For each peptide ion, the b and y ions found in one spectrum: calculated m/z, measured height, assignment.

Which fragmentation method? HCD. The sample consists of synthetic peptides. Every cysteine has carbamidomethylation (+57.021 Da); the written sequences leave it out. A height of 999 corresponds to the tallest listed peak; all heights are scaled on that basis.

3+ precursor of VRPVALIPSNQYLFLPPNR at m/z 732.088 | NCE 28
175.119	30	y1
242.137	110	y4 2+
256.177	20	b2
375.255	10	b7 2+
386.215	50	y3
483.267	999	y4
523.335	30	b5
588.348	160	b11 2+
596.352	220	y5
636.419	170	b6
669.880	240	b12 2+
723.380	120	y12 2+
726.422	150	b13 2+
743.420	460	y6
749.503	659	b7
799.956	130	b14 2+
856.504	300	y7
933.588	30	b9
1019.567	110	y8
1047.631	40	b10
1147.626	20	y9
1175.690	60	b11
1261.669	20	y10
1338.753	40	b12
1445.754	40	y12

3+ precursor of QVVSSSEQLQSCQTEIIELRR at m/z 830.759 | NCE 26
175.119	36	y1
228.134	272	b2
287.177	18	y4 2+
327.203	91	b3
444.304	36	y3
659.351	36	y10 2+
702.867	145	y11 2+
717.341	36	b7
766.896	164	y12 2+
823.438	218	y13 2+
887.467	254	y14 2+
951.989	182	y15 2+
995.505	309	y16 2+
1039.021	363	y17 2+
1082.537	908	y18 2+
1132.071	999	y19 2+
1181.605	54	y20 2+

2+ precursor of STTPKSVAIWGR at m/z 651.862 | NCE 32
175.119	90	y1
189.087	100	b2
232.140	60	y2
418.220	130	y3
458.772	190	y8 2+
507.298	939	y9 2+
531.304	90	y4
557.822	260	y10 2+
602.341	350	y5
608.346	10	y11 2+
701.409	240	y6
788.441	999	y7
885.504	10	b9
916.536	240	y8
1013.589	929	y9
1114.637	80	y10

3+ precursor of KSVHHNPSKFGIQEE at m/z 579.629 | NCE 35
148.060	999	y1
216.134	84	b2
277.103	197	y2
295.164	295	b5 2+
315.203	42	b3
352.185	830	b6 2+
400.712	56	b7 2+
405.162	127	y3
444.228	239	b8 2+
452.262	633	b4
508.275	70	b9 2+
517.761	169	y9 2+
575.267	408	y5
581.809	70	b10 2+
589.320	464	b5
610.320	295	b11 2+
643.312	141	y11 2+
666.862	380	b12 2+
703.363	492	b6
711.842	70	y12 2+
730.891	267	b13 2+
761.376	42	y13 2+
795.413	56	b14 2+
800.416	28	b7
804.892	155	y14 2+
850.430	98	y7
887.448	239	b8
937.463	113	y8
1015.543	42	b9
1034.515	478	y9
1148.558	56	y10

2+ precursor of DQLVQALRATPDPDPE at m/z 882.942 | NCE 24
148.060	24	y1
244.093	268	b2
245.113	999	y2
357.177	317	b3
360.140	24	y3
456.245	146	b4
457.193	317	y4
572.220	24	y5
655.341	49	b6
669.273	634	y6
761.399	24	y14 2+
768.425	49	b7
770.320	122	y7
809.415	49	b15 2+
825.428	97	y15 2+
841.357	24	y8
924.526	73	b8
995.563	97	b9
997.458	122	y9
1096.611	658	b10
1110.543	73	y10
1181.580	97	y11
1308.691	146	b12
1408.707	49	y13
1520.770	73	b14
1521.791	73	y14

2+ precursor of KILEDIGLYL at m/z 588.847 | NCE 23
132.102	160	y1
295.165	500	y2
355.270	20	b3
441.768	40	b8 2+
465.271	20	y4
484.313	20	b4
523.300	40	b9 2+
599.340	20	b5
712.424	80	b6
769.445	130	b7
882.529	999	b8
935.508	10	y8
1045.593	340	b9

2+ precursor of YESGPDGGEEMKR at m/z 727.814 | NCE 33
175.119	290	y1
293.113	689	b2
303.214	90	y2
380.145	110	b3
403.695	90	y7 2+
434.254	120	y3
437.167	30	b4
461.208	30	y8 2+
509.735	739	y9 2+
538.245	549	y10 2+
563.297	140	y4
581.761	999	y11 2+
646.283	190	y12 2+
649.246	20	b6
692.340	70	y5
749.361	220	y6
806.383	879	y7
921.409	300	y8
1018.462	559	y9
1075.484	410	y10
1162.516	939	y11
1291.558	30	y12

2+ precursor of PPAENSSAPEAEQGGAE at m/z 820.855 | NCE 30
148.060	290	y1
219.098	230	y2
266.150	70	b3
276.119	60	y3
333.140	190	y4
395.193	140	b4
461.199	190	y5
509.235	90	b5
590.242	150	y6
596.267	80	b6
661.279	40	y7
683.299	579	b7
754.337	999	b8
851.389	30	b9
887.374	220	y9
958.411	20	y10
980.432	360	b10
1051.469	270	b11
1180.512	300	b12
1308.570	90	b13
1365.592	20	b14
1422.613	10	b15

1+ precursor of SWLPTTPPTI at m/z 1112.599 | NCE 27
274.119	40	b2
330.202	30	y3
387.203	40	b3
427.255	999	y4
484.255	20	b4
528.303	70	y5
686.351	60	b6
726.403	280	y7
839.487	40	y8

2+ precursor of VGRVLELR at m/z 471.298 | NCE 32
157.097	30	b2
175.119	320	y1
288.203	999	y2
313.198	120	b3
327.700	10	b6 2+
393.253	30	y6 2+
412.267	30	b4
417.246	60	y3
421.764	30	y7 2+
525.351	110	b5
530.330	130	y4
629.398	230	y5
654.393	979	b6
767.477	160	b7
785.499	70	y6